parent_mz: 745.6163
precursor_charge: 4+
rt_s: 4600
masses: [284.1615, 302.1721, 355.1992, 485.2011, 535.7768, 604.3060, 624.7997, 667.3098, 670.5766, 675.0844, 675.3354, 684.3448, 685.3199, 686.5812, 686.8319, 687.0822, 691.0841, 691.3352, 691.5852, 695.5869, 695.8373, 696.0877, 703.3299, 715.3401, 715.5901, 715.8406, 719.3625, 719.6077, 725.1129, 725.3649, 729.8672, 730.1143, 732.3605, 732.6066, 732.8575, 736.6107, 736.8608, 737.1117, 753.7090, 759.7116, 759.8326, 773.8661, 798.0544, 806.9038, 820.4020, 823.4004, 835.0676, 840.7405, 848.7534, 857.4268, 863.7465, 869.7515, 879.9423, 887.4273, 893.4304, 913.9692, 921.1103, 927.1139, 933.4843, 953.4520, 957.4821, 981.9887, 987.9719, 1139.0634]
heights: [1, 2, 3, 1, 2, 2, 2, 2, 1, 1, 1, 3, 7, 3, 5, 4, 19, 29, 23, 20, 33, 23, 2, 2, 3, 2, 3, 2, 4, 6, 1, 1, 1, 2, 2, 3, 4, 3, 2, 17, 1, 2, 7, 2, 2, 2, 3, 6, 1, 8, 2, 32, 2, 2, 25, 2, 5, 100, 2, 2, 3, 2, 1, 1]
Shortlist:
1. SLTASQDPEHSLTEYIHHLEM[Oxidation]IQQR [near certain]
Modifications: oxidation on M21 | Formula: C127H199N37O44S | Calculated mass: 2978.4192 Da | Error: +5.7 ppm | Intensity explained: 67% | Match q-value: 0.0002 | Source protein: Pericentrin (Pcnt, P48725) | Residues: 2855-2879 | Order not shown by the fragments: S1-L2, P8-E9, E14-I16, E20-R25
Identified fragments: 284.1615: b3-H2O | 302.1721: b3 | 355.1992: b4-H2O | 535.7768: y8^2+ | 604.3060: y9^2+ | 624.7997: b12-H2O^2+ | 675.3354: a7 | 684.3448: y16^3+ | 685.3199: b7-H2O | 695.5869: y23^4+ | 695.8373: y23^4+ isotope | 696.0877: y23^4+ 2nd isotope | 703.3299: b7 | 759.7116: y18^3+ | 798.0544: y19^3+ | 806.9038: y12^2+ | 820.4020: y6 | 840.7405: y20^3+ | 857.4268: y13^2+ | 869.7515: y21^3+ | 893.4304: y22^3+ | 913.9692: y14^2+ | 927.1139: y23^3+ | 933.4843: y7 | 957.4821: y15^2+ | 1139.0634: y18^2+

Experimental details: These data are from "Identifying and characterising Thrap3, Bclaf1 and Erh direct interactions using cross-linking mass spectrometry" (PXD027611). Species sampled: Mus musculus. Recorded for this sample: strain: mouse embryonic stem cells; material: nuclear extract; treatment: DSSO cross-linking; extract: anti-ARID1A immunoprecipitation, high-pH reversed-phase fractionated. Digestion of the proteins employed trypsin. Instrument: Orbitrap Fusion Lumos; fragmentation: CID.